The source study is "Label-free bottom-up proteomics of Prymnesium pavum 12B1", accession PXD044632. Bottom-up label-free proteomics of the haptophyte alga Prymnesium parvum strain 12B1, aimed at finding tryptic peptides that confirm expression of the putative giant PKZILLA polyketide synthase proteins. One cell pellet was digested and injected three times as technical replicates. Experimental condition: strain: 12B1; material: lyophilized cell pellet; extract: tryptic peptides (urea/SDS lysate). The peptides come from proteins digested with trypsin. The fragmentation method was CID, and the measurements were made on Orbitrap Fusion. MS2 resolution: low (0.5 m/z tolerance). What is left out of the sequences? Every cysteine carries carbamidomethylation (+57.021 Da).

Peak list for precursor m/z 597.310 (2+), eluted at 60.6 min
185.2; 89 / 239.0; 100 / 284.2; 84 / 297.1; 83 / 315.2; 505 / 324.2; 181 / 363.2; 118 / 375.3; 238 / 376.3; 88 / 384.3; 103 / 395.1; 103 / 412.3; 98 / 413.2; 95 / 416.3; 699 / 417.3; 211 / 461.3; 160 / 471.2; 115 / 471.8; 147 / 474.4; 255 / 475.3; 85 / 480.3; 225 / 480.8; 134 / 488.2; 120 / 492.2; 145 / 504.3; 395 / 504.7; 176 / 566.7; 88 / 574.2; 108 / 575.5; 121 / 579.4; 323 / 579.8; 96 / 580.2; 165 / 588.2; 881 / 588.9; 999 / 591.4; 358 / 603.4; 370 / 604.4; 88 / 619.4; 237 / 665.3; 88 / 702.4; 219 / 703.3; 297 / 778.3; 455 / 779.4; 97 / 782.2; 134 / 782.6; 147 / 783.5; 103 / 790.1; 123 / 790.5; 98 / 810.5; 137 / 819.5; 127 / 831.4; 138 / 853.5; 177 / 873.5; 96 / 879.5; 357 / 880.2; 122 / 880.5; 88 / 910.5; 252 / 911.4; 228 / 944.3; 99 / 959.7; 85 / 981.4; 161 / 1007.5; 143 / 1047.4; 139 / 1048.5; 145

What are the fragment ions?
375.3 [y3 +SLR]; 474.4 [y4 +V]; 603.4 [y5 +E]; 831.4 [y7 +EV]; 416.3 [y7++]; 959.7 [y8 +Q]; 480.3 [y8++]; 363.2 [b3 +YAQ]; 492.2 [b4 +E]; 591.4 [b5 +V]; 819.5 [b7 +EV]; 574.2 [b5-NH3]; 703.3 [b6-NH3]; 702.4 [y6 or b6-H2O]; 588.2 [parent-H2O++]; 604.4 [y5 M+1]

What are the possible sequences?
YAQEVEVSLR
Match probability: 0.99
Runners-up: none in contention

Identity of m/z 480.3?
The signal at m/z 480.3 is annotated y8++: the last 8 residues (QEVEVSLR), charge 2+.